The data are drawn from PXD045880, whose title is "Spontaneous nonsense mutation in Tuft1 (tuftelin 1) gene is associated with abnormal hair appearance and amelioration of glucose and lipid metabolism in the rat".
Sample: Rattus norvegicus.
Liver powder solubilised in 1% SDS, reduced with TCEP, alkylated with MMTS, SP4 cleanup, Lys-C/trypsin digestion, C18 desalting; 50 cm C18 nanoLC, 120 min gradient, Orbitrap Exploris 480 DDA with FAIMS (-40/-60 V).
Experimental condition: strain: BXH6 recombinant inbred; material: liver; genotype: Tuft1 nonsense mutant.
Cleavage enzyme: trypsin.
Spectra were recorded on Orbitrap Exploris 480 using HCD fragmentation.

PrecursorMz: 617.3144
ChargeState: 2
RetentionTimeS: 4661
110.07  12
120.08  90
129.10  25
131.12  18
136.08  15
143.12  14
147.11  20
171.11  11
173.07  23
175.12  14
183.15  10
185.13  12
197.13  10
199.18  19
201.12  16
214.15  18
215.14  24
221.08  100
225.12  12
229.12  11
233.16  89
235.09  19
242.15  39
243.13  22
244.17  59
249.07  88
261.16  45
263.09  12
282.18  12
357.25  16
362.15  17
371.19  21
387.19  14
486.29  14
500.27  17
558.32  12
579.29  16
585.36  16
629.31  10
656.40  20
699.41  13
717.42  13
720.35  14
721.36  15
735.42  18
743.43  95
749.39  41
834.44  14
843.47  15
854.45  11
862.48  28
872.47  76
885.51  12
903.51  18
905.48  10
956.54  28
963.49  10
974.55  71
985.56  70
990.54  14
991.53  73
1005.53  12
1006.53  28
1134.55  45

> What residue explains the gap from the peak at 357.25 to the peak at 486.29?
Peak-to-peak difference 129.04; matches glutamate (E), residue mass 129.04.

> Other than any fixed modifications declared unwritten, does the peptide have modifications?
Yes, methylthio (MMTS) blocking on C2.

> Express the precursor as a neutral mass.
A neutral mass of 1232.614 Da follows from (m/z − 1.00728) × 2.

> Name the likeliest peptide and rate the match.
VC[Methylthio]LESAVELPK
Assignment confidence: high
Close rivals: none in contention

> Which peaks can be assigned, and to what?
129.10: y1-H2O | 147.11: y1 | 221.08: a2 | 244.17: y2 | 249.07: b2 | 357.25: y3 | 362.15: b3 | 387.19: int(ESAV) | 486.29: y4 | 585.36: y5 | 656.40: y6 | 743.43: y7 | 854.45: y8-H2O | 872.47: y8 | 985.56: y9 | 1134.55: y10

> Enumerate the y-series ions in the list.
y1, y2, y3, y4, y5, y6, y7, y8, y9 and y10.